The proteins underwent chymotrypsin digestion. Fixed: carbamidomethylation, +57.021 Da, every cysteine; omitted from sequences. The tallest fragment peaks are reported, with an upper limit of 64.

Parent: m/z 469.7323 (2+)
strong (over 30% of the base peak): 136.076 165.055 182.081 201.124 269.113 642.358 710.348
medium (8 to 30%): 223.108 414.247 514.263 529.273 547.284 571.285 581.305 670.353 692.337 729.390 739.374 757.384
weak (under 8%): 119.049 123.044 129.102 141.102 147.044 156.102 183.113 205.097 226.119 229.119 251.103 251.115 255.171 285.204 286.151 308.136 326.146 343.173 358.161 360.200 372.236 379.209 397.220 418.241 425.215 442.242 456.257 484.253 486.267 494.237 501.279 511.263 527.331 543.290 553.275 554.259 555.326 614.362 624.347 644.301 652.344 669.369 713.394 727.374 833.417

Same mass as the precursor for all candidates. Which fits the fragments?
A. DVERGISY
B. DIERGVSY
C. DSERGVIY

B, DIERGVSY. Matching the b and y ions to the spectrum gives 4 for A, 10 for B and 3 for C.

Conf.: 0.99
Fragment matches:
182.081,y(1) +Y
269.113,y(2) +S
581.305,y(5) +RGV
710.348,y(6) +E
229.119,b(2) +DI
358.161,b(3) +E
514.263,b(4) +R
571.285,b(5) +G
670.353,b(6) +V
757.384,b(7) +S
251.103,y(2)-H2O
692.337,y(6)-H2O
553.275,b(5)-H2O
554.259,b(5)-NH3
652.344,b(6)-H2O
739.374,b(7)-H2O
201.124,a(2)
486.267,a(4)
543.290,a(5)
642.358,a(6)
729.390,a(7)
286.151,internal ER
343.173,internal ERG
442.242,internal ERGV
456.257,internal IERG
136.076,immonium Y